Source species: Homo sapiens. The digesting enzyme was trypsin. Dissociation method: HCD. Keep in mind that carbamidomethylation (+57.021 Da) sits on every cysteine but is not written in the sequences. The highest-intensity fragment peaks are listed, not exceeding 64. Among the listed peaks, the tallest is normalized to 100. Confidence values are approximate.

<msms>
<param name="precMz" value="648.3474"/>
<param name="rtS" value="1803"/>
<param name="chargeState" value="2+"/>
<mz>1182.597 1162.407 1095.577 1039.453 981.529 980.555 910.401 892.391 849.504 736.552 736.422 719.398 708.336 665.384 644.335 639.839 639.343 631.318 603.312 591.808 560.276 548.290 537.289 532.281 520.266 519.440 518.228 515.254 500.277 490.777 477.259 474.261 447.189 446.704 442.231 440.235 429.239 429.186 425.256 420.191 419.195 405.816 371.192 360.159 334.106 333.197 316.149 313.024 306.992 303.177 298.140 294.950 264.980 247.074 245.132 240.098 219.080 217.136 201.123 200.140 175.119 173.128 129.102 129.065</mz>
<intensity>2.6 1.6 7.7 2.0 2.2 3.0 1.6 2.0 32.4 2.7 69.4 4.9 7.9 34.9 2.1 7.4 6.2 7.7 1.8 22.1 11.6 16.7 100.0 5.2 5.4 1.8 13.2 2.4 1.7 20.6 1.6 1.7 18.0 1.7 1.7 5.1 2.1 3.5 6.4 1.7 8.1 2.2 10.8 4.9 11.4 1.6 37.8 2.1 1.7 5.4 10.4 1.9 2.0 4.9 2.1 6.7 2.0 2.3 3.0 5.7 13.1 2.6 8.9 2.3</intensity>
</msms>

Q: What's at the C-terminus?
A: Arginine (R).

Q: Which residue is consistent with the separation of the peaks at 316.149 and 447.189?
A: Taking the difference yields 131.040, in agreement with methionine (M), residue mass 131.040.

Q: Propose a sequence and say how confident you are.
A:
1. LSDMLAKPHQR: 0.99

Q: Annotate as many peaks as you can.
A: 173.128 [a(2)]; 175.119 [y(1)]; 200.140 [int. AK]; 201.123 [b(2)]; 217.136 [int. ML-CO]; 219.080 [int. DM-CO]; 245.132 [int. ML]; 247.074 [int. DM]; 298.140 [b(3)-H2O]; 303.177 [y(2)]; 316.149 [b(3)]; 333.197 [y(5)^2]; 334.106 [int. SDM]; 360.159 [int. DML]; 419.195 [a(4)]; 425.256 [y(7)^2]; 440.235 [y(3)]; 447.189 [b(4)]; 490.777 [y(8)^2]; 520.266 [y(4)-NH3]; 532.281 [a(5)]; 537.289 [y(4)]; 548.290 [y(9)^2]; 560.276 [b(5)]; 591.808 [y(10)^2]; 603.312 [a(6)]; 631.318 [b(6)]; 639.343 [p-H2O^2]; 639.839 [p-NH3^2]; 665.384 [y(5)]; 719.398 [y(6)-NH3]; 736.422 [y(6)]; 849.504 [y(7)]; 980.555 [y(8)]; 1095.577 [y(9)]; 1182.597 [y(10)]